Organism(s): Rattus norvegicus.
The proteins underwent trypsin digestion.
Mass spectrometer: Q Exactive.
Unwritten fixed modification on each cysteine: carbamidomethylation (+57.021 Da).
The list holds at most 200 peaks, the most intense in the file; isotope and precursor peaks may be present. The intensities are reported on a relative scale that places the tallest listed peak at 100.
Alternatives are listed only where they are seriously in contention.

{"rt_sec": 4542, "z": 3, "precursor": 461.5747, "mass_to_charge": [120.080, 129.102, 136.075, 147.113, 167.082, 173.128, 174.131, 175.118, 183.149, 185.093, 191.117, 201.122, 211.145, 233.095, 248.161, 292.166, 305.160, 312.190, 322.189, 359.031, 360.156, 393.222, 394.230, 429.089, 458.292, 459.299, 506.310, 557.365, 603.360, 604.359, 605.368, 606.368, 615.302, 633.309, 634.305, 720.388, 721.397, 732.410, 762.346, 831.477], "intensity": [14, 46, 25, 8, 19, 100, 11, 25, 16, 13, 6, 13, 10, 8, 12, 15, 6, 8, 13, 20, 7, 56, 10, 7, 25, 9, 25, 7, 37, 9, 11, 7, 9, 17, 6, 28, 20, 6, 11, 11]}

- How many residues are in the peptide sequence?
  11 residues.

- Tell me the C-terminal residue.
  Arginine (R)

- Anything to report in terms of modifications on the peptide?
  None.

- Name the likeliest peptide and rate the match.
  EMYKVEPLAFR
Conf.: firm

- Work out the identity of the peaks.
  120.080 is immonium F; 136.075 is immonium Y; 175.118 is y1; 233.095 is a2; 305.160 is y2-NH3; 322.189 is y2; 393.222 is y3; 506.310 is y4; 603.360 is y5; 604.359 is y5 M+1; 633.309 is b5-H2O; 732.410 is y6; 762.346 is b6-H2O; 831.477 is y7